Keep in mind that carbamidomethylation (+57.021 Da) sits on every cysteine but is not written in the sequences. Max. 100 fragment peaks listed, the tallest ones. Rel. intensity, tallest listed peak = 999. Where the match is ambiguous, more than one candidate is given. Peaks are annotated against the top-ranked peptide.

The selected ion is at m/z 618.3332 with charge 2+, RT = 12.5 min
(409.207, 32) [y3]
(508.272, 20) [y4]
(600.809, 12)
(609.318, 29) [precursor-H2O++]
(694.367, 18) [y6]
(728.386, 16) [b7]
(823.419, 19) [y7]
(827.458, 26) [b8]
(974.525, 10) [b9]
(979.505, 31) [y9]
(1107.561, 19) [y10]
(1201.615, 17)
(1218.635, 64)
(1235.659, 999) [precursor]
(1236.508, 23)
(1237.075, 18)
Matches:
1) KQGVESVVFDK: 90%
Molecular formula: C55H90N14O18; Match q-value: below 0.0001; Protein: Iron-containing alcohol dehydrogenase (Amuc_1911, B2UNK9); Species: Akkermansia muciniphila; Order not shown by the fragments: G3-V4, S6-V7, D10-K11

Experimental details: The sample was obtained from Akkermansia muciniphila ATCC BAA-835. The digest was prepared with trypsin. The peptides were measured on timsTOF Pro.